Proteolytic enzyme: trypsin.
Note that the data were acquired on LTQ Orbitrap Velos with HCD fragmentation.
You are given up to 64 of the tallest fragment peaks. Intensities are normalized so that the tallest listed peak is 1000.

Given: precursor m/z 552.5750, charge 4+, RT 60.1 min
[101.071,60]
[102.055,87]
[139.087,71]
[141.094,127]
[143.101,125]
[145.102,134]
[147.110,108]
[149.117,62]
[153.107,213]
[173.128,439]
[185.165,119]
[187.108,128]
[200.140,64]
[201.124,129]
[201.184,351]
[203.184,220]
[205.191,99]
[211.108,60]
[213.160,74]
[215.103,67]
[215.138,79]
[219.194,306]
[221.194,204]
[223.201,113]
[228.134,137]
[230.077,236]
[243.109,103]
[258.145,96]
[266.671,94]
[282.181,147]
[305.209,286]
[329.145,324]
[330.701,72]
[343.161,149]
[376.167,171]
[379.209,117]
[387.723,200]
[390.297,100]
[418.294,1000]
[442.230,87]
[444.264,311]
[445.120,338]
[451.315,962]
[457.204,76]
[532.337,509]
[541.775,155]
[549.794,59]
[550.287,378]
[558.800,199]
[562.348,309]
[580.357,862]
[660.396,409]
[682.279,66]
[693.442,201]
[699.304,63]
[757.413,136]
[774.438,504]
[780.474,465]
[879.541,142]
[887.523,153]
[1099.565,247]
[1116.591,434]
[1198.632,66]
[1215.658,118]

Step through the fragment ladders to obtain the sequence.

Precursor record: m/z 552.5750 | charge 4+ | neutral mass 2206.271 Da.

y ions in order from the C-terminus, measured from water plus a proton (19.018):
y1 451.315: +432.297 = K(+304.21)
y2 580.357: +129.042 = E
y3 693.442: +113.085 = L/I
y4 780.474: +87.032 = S
y5 879.541: +99.067 = V
Delta mass, final y ion to intact peptide (MH+): 1327.74 = an open gap

b series from the N-terminal end, starting value H+ (1.007):
b1 418.294: +417.287 = L/I with the terminal +304.21
b2 532.337: +114.043 = N
b3 660.396: +128.059 = Q
b4 774.438: +114.042 = N
b5 887.523: +113.085 = L/I
b7 1116.591: +229.068 = a mass that would fit D + N
b8 1215.658: +99.067 = V

Joining the ladders at b 1215.658 and y 879.541: 113.09 = L/I

These steps get as far as [iTRAQ8plex]-LNQNL<gap 229.068>VLVSLEK[iTRAQ8plex], leaving the gaps open. L = Leu or Ile.

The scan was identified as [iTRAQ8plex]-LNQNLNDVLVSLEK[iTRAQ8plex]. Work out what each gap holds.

229.068: ND, 229.070 by calculation
Total: 2206.278 Da calculated, 2206.271 Da from the precursor.

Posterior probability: 99%
Fragment matches: 101.07 -> Imm-Q, 102.06 -> Imm-E, 173.13 -> int SL-CO, 185.17 -> int VL-CO, 187.11 -> int VS, 200.14 -> int NL-CO, 201.12 -> int SL, 213.16 -> int VL, 215.10 -> int DV, 228.13 -> int NL, 230.08 -> int ND, 243.11 -> int NQ, 305.21 -> cleaved tag, 329.15 -> int NDV, 343.16 -> int LND, 387.72 -> y11^4, 390.30 -> a1, 418.29 -> b1, 442.23 -> int LNDV, 451.32 -> y1, 457.20 -> int NLND, 532.34 -> b2, 562.35 -> y2-H2O, 580.36 -> y2, 660.40 -> b3, 693.44 -> y3, 757.41 -> b4-NH3, 774.44 -> b4, 780.47 -> y4, 879.54 -> y5, 887.52 -> b5, 1099.57 -> b7-NH3, 1116.59 -> b7, 1198.63 -> b8-NH3, 1215.66 -> b8